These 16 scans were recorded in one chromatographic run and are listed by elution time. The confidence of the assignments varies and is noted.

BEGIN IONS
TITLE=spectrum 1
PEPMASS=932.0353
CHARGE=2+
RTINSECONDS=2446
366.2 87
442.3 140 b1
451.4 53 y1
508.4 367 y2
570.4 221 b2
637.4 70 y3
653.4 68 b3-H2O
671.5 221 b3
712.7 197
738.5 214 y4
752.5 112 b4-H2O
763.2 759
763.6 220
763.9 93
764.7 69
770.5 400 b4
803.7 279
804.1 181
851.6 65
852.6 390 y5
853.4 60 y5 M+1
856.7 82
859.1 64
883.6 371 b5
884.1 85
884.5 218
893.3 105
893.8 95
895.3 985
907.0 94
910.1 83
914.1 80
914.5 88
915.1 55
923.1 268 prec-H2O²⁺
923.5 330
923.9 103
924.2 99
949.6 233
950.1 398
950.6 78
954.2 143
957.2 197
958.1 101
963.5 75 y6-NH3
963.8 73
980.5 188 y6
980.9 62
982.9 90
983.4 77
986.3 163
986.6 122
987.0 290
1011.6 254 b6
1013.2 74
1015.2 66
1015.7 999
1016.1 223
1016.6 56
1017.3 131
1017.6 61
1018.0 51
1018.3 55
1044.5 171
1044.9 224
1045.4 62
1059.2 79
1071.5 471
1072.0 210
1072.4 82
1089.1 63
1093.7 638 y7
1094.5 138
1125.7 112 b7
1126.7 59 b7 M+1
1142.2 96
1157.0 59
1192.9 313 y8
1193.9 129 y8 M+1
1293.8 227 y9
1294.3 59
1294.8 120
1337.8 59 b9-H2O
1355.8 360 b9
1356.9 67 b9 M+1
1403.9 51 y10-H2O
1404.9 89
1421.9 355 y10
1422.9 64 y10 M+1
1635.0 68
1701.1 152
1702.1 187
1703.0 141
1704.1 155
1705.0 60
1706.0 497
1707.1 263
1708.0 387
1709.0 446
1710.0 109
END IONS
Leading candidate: [TMTpro]-HQTVLQNTEGK[TMTpro] (prob. 99%)

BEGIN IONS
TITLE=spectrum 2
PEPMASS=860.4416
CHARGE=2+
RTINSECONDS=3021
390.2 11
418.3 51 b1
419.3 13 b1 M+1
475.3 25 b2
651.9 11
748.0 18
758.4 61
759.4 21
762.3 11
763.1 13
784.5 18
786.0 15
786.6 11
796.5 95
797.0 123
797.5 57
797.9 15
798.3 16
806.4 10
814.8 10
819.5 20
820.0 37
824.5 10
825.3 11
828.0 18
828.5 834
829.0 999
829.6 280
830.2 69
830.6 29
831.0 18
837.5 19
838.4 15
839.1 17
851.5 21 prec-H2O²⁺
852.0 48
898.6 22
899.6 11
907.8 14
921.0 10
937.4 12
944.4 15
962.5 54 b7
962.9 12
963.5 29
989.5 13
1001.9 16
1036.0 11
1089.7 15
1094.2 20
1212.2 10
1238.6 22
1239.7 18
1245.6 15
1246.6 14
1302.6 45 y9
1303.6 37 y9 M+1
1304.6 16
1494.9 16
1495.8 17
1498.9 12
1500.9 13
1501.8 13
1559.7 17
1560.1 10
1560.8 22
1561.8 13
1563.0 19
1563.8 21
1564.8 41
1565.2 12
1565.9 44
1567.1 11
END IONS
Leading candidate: [TMTpro]-LGPGM[Oxidation]ADM[Oxidation]C[Carbamidomethyl]K[TMTpro] (prob. 90%)

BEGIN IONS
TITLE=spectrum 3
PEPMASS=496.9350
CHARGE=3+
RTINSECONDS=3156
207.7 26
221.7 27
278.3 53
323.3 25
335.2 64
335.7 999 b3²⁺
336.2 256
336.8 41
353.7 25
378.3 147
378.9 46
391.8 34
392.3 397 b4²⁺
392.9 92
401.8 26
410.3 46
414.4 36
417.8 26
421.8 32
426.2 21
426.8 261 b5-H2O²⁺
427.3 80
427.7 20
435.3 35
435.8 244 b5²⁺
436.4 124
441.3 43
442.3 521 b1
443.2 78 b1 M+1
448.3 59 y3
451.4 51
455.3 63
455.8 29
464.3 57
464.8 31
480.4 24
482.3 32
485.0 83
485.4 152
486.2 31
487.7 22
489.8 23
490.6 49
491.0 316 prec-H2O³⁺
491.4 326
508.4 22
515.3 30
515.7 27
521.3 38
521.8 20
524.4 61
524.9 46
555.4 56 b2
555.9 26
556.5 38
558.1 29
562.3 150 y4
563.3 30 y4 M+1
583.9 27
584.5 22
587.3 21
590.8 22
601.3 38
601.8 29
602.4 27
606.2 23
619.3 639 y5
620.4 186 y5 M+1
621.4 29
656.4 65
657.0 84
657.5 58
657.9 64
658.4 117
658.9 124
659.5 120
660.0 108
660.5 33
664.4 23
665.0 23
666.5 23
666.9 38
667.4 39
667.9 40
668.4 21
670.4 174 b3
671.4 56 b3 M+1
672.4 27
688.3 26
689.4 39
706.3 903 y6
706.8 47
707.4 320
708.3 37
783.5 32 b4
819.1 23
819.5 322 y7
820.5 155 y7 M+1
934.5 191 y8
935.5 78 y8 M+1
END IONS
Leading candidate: [TMTpro]-HLDLSGNC[Carbamidomethyl]LR (prob. 99%)

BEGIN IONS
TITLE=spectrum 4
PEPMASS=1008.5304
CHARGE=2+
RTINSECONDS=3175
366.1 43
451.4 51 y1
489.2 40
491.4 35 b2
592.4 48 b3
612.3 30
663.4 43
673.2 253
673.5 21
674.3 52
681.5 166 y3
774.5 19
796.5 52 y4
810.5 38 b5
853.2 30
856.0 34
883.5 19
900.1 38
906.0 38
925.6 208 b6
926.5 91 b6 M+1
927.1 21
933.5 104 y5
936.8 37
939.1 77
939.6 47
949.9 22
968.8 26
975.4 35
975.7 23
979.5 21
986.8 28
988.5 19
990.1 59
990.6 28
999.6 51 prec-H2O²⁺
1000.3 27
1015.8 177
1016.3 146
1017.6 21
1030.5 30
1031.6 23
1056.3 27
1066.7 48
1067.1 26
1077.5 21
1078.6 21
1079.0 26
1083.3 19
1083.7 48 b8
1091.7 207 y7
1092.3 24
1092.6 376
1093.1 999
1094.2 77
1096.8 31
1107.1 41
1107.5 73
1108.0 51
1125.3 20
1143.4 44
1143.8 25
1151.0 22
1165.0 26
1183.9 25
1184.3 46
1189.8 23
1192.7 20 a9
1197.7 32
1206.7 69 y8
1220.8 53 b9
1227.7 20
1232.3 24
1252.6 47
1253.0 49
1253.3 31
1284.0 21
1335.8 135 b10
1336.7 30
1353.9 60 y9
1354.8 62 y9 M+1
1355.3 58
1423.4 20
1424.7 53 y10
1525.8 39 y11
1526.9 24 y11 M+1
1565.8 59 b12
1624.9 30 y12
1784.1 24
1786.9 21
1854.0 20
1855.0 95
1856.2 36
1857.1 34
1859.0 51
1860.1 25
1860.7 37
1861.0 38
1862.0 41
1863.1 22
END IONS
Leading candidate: [TMTpro]-SVTAFDSAHDTEK[TMTpro] (prob. 99%)

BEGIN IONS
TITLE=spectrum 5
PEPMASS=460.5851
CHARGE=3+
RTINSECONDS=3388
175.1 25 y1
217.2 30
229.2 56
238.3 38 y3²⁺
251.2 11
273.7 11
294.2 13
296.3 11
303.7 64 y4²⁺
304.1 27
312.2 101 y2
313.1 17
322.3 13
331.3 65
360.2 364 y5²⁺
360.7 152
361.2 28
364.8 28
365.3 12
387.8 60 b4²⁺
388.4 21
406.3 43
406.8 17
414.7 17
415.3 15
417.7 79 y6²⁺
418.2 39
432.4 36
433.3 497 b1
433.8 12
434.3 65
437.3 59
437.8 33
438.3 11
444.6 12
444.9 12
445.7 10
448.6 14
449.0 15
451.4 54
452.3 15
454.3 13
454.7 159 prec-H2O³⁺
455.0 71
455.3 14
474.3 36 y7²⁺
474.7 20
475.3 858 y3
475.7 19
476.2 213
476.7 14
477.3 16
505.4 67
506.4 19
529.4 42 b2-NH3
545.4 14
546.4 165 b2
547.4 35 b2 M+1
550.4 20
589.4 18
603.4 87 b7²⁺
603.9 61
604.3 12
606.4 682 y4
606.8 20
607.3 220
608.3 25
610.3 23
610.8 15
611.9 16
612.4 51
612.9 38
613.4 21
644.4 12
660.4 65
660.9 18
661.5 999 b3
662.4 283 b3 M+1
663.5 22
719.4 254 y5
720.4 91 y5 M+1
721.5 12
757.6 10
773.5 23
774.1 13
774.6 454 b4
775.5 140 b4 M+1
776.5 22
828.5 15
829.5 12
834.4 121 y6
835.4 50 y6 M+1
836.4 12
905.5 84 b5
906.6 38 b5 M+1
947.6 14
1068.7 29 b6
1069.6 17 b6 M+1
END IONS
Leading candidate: [TMTpro]-QIDLMYHR (prob. 99%)

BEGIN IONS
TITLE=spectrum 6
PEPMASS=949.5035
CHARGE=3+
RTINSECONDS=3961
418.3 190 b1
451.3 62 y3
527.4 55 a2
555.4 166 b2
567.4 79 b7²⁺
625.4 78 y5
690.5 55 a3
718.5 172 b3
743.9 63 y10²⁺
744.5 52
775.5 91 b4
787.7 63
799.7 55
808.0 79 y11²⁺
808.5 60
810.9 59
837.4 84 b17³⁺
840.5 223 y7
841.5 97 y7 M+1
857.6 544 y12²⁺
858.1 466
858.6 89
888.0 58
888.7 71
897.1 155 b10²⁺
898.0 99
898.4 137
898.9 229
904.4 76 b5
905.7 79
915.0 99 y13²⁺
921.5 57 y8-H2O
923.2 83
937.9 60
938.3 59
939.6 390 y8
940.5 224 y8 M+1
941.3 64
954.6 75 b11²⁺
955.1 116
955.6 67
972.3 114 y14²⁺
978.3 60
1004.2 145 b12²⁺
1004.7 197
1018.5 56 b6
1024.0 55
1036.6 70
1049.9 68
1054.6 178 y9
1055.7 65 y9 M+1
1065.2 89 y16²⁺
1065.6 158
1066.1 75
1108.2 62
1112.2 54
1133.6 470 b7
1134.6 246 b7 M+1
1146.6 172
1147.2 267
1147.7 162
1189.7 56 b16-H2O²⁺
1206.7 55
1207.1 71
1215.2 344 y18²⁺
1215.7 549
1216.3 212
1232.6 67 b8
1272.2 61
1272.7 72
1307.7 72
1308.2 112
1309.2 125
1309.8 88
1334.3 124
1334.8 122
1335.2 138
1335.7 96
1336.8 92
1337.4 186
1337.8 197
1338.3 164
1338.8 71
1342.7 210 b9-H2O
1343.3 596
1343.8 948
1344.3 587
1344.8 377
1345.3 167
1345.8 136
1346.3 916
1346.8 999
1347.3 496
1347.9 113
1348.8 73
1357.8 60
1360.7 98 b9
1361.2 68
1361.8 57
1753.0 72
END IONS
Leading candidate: [TMTpro]-LHYGENDVQK[TMTpro]DVSQSSIYR (prob. 99%)

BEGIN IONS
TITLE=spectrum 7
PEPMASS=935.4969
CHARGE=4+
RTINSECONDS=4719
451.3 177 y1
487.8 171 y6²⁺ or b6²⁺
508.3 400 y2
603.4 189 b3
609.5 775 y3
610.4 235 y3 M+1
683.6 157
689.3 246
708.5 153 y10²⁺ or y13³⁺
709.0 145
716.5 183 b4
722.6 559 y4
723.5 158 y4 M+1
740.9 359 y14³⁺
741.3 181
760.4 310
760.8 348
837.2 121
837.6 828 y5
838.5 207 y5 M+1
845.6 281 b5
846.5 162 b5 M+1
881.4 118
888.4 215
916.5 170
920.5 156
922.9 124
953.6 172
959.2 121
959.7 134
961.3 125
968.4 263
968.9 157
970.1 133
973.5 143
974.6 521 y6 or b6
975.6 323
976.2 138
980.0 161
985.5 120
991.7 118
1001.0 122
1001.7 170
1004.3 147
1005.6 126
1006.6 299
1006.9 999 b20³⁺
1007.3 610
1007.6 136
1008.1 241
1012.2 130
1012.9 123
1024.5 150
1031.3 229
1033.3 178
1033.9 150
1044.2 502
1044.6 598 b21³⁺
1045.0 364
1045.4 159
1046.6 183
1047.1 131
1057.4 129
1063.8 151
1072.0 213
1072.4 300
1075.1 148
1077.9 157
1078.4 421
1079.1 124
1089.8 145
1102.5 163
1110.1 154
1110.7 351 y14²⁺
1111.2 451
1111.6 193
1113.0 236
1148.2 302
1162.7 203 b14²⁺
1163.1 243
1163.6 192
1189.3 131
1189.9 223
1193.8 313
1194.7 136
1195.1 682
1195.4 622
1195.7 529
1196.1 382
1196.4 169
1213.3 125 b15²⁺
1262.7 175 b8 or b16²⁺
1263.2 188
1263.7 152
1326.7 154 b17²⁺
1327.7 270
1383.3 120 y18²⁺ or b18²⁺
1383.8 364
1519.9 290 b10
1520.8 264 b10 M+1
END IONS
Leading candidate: [TMTpro]-VAQLEEQC[Carbamidomethyl]QEPC[Carbamidomethyl]K[TMTpro]DTVQIHDITGK[TMTpro] (prob. 99%)

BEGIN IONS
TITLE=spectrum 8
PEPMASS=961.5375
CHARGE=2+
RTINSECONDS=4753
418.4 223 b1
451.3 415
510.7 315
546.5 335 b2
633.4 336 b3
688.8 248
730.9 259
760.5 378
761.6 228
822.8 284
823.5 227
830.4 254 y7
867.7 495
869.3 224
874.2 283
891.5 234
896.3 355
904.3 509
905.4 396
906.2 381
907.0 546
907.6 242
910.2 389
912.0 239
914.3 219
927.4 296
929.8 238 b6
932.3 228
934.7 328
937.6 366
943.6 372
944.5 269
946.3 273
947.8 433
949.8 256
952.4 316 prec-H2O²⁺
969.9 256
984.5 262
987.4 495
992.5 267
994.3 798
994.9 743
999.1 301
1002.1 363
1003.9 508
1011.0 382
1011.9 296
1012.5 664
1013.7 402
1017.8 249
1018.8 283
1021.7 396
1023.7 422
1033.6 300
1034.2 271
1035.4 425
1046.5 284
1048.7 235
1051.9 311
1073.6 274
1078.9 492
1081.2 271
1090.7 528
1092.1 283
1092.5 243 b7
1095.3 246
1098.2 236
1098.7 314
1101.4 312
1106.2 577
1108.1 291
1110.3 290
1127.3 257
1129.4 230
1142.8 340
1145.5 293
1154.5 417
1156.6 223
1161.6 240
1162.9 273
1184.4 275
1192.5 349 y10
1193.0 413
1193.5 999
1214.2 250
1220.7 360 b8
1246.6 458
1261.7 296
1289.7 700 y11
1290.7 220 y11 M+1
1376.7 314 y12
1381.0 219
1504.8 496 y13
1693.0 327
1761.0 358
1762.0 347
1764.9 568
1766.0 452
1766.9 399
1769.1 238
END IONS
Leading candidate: [TMTpro]-LQSPAQYQVVLSER (prob. 90%)

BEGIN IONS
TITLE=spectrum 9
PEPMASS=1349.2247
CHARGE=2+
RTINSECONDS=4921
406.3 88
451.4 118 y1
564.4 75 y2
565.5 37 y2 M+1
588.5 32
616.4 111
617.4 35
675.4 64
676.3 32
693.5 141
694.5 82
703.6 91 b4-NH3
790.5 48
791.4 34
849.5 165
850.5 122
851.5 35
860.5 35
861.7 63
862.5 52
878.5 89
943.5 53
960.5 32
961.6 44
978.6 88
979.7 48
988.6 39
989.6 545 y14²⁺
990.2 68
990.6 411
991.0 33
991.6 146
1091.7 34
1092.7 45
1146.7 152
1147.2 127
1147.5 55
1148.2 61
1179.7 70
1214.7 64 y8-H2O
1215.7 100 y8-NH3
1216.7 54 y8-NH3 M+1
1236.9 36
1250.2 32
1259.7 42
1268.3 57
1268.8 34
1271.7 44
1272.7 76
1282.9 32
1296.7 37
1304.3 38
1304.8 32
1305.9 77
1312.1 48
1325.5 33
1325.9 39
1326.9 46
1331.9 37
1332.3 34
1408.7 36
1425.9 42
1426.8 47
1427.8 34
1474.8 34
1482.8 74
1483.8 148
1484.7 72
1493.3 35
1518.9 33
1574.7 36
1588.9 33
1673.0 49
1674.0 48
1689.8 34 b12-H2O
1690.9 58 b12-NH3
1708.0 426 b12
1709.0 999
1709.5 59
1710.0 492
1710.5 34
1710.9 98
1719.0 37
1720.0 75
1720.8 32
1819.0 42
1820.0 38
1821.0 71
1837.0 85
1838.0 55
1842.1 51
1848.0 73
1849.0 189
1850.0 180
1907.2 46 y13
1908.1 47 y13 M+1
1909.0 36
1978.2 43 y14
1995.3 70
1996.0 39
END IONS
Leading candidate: [TMTpro]-SEQAALC[Carbamidomethyl]NWTELTPEVLK[TMTpro] (prob. 40%); [TMTpro]-DAEVEERRSWQENISLK[TMTpro] (prob. 25%); none of these (prob. 35%)
More than one peptide fits the precursor and some of the fragments.

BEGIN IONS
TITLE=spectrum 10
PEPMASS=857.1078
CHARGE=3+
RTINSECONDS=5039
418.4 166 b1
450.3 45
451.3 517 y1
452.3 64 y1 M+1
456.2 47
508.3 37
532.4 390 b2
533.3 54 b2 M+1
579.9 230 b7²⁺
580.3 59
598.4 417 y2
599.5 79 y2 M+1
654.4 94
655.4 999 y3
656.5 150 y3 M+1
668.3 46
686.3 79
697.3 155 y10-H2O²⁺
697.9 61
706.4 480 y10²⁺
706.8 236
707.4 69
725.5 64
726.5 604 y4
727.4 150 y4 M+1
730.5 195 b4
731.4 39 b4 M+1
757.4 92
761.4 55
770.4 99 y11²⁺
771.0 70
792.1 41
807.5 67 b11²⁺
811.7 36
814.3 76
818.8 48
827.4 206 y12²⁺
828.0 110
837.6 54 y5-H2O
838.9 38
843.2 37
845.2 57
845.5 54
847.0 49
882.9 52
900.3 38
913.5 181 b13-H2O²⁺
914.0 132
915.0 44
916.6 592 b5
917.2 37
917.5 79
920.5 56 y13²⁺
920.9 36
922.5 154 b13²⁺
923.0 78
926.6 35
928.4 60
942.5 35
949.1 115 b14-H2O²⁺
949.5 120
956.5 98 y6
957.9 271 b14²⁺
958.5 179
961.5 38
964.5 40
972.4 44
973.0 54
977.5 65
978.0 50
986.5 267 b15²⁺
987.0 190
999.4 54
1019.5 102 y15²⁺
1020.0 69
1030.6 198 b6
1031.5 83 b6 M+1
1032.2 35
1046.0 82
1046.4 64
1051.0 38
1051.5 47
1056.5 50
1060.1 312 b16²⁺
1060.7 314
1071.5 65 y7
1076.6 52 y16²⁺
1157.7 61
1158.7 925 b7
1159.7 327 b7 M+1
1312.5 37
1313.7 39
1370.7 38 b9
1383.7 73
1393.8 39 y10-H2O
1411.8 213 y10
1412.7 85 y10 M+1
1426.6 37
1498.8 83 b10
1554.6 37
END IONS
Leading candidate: [TMTpro]-LNPTWNQPDQDTEAGFK[TMTpro] (prob. 99%)

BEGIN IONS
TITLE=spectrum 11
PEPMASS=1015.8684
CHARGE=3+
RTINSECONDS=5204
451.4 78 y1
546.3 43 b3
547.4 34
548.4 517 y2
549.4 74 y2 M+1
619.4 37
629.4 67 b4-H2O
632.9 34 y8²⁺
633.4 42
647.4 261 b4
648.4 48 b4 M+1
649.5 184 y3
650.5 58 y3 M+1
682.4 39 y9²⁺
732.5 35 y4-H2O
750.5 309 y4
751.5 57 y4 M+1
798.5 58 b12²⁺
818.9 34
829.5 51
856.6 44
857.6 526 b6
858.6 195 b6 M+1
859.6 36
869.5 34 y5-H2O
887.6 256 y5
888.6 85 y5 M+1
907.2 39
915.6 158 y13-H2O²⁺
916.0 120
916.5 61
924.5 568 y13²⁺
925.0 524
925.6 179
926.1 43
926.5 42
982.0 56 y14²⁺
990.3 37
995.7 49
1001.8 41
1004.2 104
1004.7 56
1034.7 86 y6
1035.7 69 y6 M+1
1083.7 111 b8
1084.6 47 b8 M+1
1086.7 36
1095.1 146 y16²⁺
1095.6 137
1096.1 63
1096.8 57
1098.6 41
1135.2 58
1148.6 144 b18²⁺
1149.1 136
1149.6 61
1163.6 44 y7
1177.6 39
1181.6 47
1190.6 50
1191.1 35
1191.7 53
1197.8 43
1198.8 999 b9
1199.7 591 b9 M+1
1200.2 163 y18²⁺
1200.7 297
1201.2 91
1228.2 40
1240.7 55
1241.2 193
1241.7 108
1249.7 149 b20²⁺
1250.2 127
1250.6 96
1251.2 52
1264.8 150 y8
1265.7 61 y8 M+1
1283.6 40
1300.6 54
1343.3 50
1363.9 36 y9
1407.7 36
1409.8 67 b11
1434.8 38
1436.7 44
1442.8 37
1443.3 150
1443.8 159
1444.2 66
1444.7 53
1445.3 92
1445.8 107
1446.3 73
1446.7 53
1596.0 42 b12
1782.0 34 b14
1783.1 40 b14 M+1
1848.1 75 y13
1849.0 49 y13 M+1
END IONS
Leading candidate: [TMTpro]-GPSTPLPEDPNWSVTEFHTTPK[TMTpro] (prob. 99%)

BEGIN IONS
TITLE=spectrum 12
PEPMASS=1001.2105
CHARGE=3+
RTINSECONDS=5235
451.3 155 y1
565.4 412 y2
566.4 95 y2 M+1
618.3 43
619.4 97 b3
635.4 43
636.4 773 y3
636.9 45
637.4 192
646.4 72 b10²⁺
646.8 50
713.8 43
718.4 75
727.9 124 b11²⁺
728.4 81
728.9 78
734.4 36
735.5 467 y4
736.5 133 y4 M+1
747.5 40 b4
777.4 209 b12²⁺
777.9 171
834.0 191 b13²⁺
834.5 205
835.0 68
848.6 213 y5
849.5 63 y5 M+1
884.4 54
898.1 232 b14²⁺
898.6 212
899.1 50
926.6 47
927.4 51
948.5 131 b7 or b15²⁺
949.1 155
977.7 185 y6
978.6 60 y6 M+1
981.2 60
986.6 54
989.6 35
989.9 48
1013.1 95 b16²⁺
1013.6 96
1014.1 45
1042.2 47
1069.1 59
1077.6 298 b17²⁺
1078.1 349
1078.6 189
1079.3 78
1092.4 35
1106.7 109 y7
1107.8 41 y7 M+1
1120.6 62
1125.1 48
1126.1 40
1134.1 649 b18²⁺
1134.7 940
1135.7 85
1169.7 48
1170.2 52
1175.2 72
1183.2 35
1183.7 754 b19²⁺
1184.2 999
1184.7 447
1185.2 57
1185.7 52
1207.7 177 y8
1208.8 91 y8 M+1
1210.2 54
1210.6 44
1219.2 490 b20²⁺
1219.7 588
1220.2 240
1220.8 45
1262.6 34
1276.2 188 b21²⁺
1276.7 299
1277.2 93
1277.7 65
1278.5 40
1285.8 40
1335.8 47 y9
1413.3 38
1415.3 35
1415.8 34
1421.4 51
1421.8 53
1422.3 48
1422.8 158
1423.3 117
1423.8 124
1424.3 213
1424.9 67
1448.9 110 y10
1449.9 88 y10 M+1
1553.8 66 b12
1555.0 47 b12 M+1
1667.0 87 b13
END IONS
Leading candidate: [TMTpro]-GRTQGGSQTNYVLQTEELVANK[TMTpro] (prob. 99%)

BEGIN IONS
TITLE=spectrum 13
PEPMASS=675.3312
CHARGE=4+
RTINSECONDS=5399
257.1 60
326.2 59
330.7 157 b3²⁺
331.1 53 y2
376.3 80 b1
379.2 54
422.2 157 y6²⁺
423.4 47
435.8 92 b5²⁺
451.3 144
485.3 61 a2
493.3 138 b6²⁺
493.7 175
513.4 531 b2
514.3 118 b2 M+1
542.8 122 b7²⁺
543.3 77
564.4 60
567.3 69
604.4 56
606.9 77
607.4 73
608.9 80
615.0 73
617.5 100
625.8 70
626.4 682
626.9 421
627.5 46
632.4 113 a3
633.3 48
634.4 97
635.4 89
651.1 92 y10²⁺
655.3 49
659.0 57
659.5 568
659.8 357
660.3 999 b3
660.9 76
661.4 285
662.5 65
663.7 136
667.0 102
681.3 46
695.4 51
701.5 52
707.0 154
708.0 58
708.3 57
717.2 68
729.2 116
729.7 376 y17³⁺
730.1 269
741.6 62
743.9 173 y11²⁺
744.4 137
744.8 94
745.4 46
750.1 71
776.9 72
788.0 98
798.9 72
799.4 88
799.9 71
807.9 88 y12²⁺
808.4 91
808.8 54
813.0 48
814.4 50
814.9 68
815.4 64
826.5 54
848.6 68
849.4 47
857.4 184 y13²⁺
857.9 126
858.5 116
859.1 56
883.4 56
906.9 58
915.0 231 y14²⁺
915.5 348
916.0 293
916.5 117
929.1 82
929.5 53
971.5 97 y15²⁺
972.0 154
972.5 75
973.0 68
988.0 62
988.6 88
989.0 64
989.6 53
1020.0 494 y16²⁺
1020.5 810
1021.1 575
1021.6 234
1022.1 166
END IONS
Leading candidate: [TMTpro]-AHFPLDVQWNDLDYM[Oxidation]DSRR (prob. 99%)

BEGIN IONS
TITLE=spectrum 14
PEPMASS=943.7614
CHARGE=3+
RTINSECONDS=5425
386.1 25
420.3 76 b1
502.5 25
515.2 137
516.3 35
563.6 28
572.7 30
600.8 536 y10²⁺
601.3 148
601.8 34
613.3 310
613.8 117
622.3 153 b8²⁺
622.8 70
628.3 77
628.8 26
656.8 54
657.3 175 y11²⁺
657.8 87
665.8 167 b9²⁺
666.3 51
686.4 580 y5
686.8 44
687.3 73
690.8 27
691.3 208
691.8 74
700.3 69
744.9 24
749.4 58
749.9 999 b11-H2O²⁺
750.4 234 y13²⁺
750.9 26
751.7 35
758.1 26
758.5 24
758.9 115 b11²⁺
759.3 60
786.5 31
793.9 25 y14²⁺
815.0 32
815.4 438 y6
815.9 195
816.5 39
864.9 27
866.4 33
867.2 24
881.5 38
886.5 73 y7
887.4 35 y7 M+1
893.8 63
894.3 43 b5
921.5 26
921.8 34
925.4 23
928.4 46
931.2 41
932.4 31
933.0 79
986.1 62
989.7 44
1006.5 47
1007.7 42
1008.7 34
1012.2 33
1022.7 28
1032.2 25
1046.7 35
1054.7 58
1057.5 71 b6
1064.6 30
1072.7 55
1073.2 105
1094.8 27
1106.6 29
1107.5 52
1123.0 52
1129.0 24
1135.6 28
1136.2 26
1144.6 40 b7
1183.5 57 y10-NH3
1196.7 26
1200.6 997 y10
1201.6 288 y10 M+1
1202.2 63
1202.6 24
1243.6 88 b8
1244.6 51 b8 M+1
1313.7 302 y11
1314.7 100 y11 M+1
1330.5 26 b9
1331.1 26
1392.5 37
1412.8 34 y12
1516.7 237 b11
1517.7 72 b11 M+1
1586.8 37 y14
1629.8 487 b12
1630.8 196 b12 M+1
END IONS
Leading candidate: [TMTpro]-DPC[Carbamidomethyl]GC[Carbamidomethyl]YSVSSVLPGC[Carbamidomethyl]AEPWNNR (prob. 99%)

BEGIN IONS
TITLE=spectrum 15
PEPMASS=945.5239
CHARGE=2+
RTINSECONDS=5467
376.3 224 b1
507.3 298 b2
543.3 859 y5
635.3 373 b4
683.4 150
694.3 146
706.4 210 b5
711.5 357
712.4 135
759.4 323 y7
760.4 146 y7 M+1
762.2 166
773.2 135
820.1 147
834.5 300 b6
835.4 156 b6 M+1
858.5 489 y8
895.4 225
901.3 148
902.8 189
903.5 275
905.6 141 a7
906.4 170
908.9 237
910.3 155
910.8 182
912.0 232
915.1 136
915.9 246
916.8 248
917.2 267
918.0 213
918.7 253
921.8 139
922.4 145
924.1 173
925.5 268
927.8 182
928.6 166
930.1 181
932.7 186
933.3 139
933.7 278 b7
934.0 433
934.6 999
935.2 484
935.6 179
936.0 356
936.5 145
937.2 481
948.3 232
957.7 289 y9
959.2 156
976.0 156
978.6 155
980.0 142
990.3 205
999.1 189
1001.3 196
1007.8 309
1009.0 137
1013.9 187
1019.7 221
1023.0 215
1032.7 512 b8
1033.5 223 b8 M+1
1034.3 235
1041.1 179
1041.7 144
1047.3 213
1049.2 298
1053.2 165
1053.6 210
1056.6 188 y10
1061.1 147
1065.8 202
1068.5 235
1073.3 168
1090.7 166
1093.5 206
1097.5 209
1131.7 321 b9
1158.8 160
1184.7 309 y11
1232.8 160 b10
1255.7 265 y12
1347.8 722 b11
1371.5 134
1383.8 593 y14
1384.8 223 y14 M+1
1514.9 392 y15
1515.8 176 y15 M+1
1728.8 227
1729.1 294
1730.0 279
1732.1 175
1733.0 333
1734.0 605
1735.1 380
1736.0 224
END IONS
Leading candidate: [TMTpro]-AMGAAQVVVTDLSAPR (prob. 99%)

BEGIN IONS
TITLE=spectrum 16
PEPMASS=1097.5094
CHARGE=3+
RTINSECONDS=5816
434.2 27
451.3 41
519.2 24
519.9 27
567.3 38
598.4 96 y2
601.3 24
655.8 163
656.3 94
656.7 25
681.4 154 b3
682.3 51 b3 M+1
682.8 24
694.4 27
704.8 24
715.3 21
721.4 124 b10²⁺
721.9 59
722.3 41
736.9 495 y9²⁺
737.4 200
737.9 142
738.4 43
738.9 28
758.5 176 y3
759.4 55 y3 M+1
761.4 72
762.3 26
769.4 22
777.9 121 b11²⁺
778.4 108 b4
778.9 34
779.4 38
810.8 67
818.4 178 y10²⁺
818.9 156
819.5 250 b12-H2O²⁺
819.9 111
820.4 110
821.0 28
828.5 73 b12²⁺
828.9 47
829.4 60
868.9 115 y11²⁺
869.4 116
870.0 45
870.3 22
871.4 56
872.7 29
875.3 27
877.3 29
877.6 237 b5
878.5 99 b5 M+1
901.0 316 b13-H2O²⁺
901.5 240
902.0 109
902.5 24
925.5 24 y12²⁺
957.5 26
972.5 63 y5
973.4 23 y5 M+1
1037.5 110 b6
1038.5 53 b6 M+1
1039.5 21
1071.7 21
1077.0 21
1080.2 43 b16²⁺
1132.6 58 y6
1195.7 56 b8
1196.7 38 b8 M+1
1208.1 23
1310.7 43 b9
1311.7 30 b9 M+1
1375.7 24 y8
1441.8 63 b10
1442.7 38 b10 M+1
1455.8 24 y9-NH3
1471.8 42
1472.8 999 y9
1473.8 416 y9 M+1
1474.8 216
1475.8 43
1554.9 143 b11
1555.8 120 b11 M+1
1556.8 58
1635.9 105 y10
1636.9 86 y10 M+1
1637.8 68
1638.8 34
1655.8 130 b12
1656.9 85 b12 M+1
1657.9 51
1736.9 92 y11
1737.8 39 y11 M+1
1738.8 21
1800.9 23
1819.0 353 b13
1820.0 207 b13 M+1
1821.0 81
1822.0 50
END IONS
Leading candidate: [TMTpro]-DFNPVC[Carbamidomethyl]GTDMITYPNEC[Carbamidomethyl]TLC[Carbamidomethyl]M[Oxidation]K[TMTpro] (prob. 99%)

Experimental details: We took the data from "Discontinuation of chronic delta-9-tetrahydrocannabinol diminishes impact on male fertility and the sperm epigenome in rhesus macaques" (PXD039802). The sample comes from Macaca mulatta. Experimental condition: run type: fraction series; material: seminal fluid; mixed conditions: pre-THC, moderate THC, heavy THC and post-discontinuation samples plus pooled reference. Digestion: trypsin. The experiment used Orbitrap Fusion as its mass spectrometer. Fragments were measured at unit resolution, so match them within 0.5 m/z.